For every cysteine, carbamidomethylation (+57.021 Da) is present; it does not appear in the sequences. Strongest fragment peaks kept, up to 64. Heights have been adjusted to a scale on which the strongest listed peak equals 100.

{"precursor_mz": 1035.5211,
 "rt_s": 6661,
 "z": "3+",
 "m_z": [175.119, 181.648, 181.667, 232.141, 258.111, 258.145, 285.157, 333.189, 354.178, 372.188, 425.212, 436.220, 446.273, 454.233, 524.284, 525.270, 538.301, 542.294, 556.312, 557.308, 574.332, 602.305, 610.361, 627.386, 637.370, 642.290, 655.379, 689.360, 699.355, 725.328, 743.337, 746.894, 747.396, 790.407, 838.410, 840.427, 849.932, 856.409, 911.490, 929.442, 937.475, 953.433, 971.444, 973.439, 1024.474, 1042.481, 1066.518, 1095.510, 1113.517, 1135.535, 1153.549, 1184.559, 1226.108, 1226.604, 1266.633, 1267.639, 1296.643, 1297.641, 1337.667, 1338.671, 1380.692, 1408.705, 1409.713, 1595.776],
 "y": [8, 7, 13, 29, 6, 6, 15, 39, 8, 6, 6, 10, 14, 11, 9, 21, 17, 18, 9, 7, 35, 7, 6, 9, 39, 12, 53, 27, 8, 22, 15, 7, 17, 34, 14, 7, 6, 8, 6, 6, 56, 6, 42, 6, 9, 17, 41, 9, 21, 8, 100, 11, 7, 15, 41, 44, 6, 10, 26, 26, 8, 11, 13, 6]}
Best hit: QGVSVALPSAGSGGGATIDAAALSEFTDQITGR
ID confidence: confident, 99%
Chemical formula: C131H214N38O49; Monoisotopic mass: 3103.5422 Da; Precursor mass error: -0.2 ppm; Explained intensity: 67%; Bond coverage: 17 of 32; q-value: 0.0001; From protein: Probable fatty acid synthase Fas (Fatty acid synthetase) (fas, P95029); Protein positions: 1944-1976; Protein's organism: Mycobacterium tuberculosis; Observed mass: 3103.541 Da; Stretches of unproven order: Q1-V3, V5-A6, P8-A20
Ion assignments: 175.119 -> y1; 232.141 -> y2; 258.111 -> int DAA; 258.145 -> int SVA; 285.157 -> b3; 333.189 -> y3; 354.178 -> b4-H2O; 372.188 -> b4; 446.273 -> y4; 454.233 -> b5-NH3; 524.284 -> b6-H2O; 525.270 -> b6-NH3; 542.294 -> b6; 557.308 -> y5-NH3; 574.332 -> y5; 627.386 -> a7; 637.370 -> b7-H2O; 655.379 -> b7; 689.360 -> y6; 790.407 -> y7; 937.475 -> y8; 1066.518 -> y9; 1135.535 -> y10-H2O; 1153.549 -> y10; 1266.633 -> y11; 1267.639 -> y11 M+1; 1337.667 -> y12; 1338.671 -> y12 M+1; 1408.705 -> y13; 1409.713 -> y13 M+1

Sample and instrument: Sample organism: Mycobacterium tuberculosis H37Rv. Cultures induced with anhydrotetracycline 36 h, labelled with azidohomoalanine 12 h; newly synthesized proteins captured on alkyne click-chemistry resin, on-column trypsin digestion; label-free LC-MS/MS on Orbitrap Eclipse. Proteins were cut into peptides with trypsin. The spectra were recorded on Orbitrap Eclipse.